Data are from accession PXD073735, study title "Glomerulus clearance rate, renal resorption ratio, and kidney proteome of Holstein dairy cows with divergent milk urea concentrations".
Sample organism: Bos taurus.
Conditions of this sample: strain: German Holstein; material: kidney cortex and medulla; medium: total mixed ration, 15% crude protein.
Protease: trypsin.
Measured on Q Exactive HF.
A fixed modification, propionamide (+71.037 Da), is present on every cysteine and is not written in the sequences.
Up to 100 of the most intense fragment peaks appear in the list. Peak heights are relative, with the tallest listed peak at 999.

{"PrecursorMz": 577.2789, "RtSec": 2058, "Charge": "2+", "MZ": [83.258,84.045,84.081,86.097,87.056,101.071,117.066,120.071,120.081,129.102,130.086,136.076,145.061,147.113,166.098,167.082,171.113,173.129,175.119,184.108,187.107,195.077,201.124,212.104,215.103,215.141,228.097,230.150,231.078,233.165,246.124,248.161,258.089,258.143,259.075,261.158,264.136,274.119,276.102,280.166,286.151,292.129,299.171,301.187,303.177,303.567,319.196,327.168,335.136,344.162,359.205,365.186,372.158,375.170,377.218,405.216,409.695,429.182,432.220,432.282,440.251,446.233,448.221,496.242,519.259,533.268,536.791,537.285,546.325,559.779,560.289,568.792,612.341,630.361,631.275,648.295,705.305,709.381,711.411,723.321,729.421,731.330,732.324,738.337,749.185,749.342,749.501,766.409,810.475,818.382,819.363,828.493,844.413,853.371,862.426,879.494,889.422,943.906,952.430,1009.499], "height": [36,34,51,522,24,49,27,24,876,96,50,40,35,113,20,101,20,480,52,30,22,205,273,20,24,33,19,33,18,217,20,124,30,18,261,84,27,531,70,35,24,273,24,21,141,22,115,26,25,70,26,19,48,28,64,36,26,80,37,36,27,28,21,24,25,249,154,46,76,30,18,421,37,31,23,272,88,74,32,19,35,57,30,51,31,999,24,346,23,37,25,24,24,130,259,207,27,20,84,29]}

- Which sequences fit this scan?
  GSFITDTEQR
How sure: confident, 99%

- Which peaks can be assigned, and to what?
  * 84.045 = imm(E-H2O)
* 86.097 = imm(L/I)
* 101.071 = imm(Q)
* 117.066 = a2
* 120.081 = imm(F)
* 145.061 = b2
* 175.119 = y1
* 215.141 = internal-IT
* 233.165 = internal-FI-CO
* 261.158 = internal-FI
* 264.136 = a3
* 274.119 = b3-H2O
* 286.151 = y2-NH3
* 292.129 = b3
* 303.177 = y2
* 375.170 = y6++
* 377.218 = a4
* 405.216 = b4
* 432.220 = y3
* 496.242 = y8-H2O++
* 533.268 = y4
* 648.295 = y5
* 731.330 = y6-H2O
* 749.342 = y6
* 844.413 = y7-H2O
* 862.426 = y7
* 1009.499 = y8
Further peaks fit a co-eluting peptide: QM(ox)IGYNLATK (2+, m/z 577.80): y1 147.113, y2 248.161, b2 276.102, y3 319.196, y4 432.282, y5 546.325, y7 766.409, y8 879.494